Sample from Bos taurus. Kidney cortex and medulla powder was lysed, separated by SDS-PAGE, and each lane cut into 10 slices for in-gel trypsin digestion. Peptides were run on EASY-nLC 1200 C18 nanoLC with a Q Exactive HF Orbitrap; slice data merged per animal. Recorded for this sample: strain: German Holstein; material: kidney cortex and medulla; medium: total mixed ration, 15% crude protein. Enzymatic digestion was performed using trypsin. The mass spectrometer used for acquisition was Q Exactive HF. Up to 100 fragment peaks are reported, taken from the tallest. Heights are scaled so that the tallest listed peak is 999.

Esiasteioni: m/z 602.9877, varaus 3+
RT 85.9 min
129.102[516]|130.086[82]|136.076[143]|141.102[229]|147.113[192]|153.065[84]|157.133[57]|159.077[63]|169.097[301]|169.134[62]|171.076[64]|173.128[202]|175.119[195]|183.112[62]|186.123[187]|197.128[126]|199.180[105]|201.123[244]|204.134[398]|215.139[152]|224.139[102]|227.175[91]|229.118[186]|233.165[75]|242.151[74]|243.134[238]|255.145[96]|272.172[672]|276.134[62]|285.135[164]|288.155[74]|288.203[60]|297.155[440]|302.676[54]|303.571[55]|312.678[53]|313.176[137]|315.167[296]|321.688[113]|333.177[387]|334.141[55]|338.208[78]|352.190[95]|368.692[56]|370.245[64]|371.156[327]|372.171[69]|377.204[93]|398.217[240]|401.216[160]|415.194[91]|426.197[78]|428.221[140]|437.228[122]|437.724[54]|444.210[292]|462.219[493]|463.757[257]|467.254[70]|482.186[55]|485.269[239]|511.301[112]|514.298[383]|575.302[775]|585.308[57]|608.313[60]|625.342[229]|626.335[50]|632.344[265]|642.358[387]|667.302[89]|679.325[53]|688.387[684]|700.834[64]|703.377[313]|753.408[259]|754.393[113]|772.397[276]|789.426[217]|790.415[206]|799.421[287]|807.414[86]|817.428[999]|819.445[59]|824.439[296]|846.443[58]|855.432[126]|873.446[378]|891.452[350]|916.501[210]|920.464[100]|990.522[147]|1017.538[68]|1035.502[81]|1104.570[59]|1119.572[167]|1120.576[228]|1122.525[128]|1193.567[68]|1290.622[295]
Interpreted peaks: y1-H2O at 129.102 | y1-NH3 at 130.086 | y1 at 147.113 | AS internal at 159.077 | TV-CO internal at 173.128 | TV-H2O internal at 183.112 | y2-H2O at 186.123 | LL-CO internal at 199.180 | TV internal at 201.123 | y2 at 204.134 | EL-CO internal at 215.139 | LL internal at 227.175 | VE internal at 229.118 | LQ internal at 242.151 | EL internal at 243.134 | y5^2 at 288.155 | y3-H2O at 315.167 | y3 at 333.177 | DFA internal at 334.141 | b6^2 at 352.190 | b3 at 370.245 | b8-H2O^2 at 437.228 | b8-NH3^2 at 437.724 | y4-H2O at 444.210 | y4 at 462.219 | b4-H2O at 467.254 | b4 at 485.269 | y5 at 575.302 | b11-NH3^2 at 608.313 | b5 at 632.344 | y6 at 688.387 | b6 at 703.377 | b7-H2O at 772.397 | b7 at 790.415 | y7-H2O at 799.421 | y7 at 817.428 | b8-H2O at 873.446 | b8 at 891.452 | y8 at 916.501 | b9 at 990.522 | y9 at 1017.538 | y10 at 1104.570 | b10 at 1119.572 | b10+i at 1120.576
Ranked matches:
- KLQDFASTVELLEEGK: high, 99%
Chemical formula: C80H131N19O28; Mass error: +0.1 ppm; Intensity explained: 56%; Backbone bonds with an ion: 13 of 15; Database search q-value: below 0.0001; From protein: Myosin-11 (MYH11, A0A3Q1LWN6); Protein positions: 1386-1401; Precursor neutral mass: 1805.941 Da